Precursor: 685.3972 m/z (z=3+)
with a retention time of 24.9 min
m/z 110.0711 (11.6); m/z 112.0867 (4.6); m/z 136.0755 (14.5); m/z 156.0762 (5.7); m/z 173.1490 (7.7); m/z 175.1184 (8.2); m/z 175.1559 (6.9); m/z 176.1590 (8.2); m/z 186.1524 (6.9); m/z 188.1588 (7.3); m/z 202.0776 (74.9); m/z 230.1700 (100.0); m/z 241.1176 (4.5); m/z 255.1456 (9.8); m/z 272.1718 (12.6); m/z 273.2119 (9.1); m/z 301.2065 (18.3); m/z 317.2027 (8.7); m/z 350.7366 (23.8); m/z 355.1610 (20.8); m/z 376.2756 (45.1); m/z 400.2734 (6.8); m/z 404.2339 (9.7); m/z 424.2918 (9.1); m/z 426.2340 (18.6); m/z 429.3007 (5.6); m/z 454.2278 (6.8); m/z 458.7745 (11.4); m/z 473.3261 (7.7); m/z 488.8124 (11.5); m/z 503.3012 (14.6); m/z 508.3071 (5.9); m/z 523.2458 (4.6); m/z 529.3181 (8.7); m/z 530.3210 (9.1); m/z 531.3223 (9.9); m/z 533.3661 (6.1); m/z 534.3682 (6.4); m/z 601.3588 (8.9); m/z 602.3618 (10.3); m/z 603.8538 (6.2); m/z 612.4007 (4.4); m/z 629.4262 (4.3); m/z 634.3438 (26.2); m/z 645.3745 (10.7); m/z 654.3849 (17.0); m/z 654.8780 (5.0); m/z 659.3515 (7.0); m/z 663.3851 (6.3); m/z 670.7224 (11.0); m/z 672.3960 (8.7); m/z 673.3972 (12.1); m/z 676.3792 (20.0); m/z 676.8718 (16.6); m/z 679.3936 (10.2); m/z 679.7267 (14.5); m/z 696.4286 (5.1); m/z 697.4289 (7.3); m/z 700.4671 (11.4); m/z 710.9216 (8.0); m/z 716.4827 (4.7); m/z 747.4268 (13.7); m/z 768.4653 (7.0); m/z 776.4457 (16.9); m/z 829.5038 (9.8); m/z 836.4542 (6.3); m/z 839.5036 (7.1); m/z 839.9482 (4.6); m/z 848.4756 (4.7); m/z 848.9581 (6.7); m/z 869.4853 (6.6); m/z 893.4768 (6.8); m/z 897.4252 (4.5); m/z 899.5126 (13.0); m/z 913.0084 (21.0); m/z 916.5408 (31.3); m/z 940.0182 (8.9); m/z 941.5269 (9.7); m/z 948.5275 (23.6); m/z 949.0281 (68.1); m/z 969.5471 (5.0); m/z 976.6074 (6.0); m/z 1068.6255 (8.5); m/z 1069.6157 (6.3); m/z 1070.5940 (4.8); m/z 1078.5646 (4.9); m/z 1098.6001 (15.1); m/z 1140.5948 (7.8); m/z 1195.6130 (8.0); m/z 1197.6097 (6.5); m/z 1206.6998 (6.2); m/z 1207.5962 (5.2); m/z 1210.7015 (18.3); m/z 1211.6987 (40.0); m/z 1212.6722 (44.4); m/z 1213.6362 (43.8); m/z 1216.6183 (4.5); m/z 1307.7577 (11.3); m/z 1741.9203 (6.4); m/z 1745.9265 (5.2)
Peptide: (tmt)-SSVMITTEENK(tmt)K(tmt)
Probability correct: 99%
Alternative assignments: none
Modified residues: a TMT 6/10/11-plex tag on the N-terminus, a TMT 6/10/11-plex tag on K11 and a TMT 6/10/11-plex tag on K12
Error: -0.0 ppm
Backbone bonds with an ion: 9 of 11
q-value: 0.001
Neutral mass: 2053.170 Da
Peak identities:
mz,ion
376.2756,y1
424.2918,y3²⁺
976.6074,y4
488.8124,y4²⁺
1206.6998,y6
603.8538,y6²⁺
1307.7577,y7
654.3849,y7²⁺
710.9216,y8²⁺
776.4457,y9²⁺
869.4853,y11²⁺
317.2027,b1
404.2339,b2
503.3012,b3
634.3438,b4
747.4268,b5
848.4756,b6
1078.5646,b8
1207.5962,b9
839.9482,b11²⁺
645.3745,y7-H2O²⁺
679.3936,prec-H2O³⁺
679.7267,prec-NH3³⁺
230.1700,cleaved tag

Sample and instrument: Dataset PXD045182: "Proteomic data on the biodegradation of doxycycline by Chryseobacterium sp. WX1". Sample source (organism): Chryseobacterium sp. P567. Sample conditions: strain: WX1; material: cells; time: 24 h; medium: doxycycline degradation medium. Protein cleavage by trypsin. MS2 spectra: HCD, acquired on Orbitrap Exploris 480.